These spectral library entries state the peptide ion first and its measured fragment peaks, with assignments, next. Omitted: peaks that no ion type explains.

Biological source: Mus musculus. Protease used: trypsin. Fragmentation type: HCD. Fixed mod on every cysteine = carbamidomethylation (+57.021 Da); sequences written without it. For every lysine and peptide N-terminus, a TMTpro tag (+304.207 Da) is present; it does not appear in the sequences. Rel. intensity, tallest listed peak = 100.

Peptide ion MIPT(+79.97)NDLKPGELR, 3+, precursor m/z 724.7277
175.118|10.8% = y1,
288.202|24.3% = y2,
305.214|14.7% = tag ion,
408.259|10.4% = a1,
436.254|56.3% = b1,
502.315|4.8% = y6++,
521.343|8.8% = a2,
549.337|59.4% = b2,
553.309|4.7% = y5-H2O,
554.292|9.4% = y5-NH3,
558.855|23.6% = y7++,
571.318|24.8% = y5,
673.388|5.5% = y9++,
692.069|100.0% = precursor-H3PO4+++,
729.424|5.3% = b4-H3PO4,
752.444|10.3% = b8-H3PO4++,
763.434|33.5% = y11-H3PO4++,
819.976|5.2% = y12-H3PO4++,
894.004|8.5% = b11-H3PO4++,
1116.705|9.7% = y7,
1525.861|26.4% = y11-H3PO4
P(correct): 99%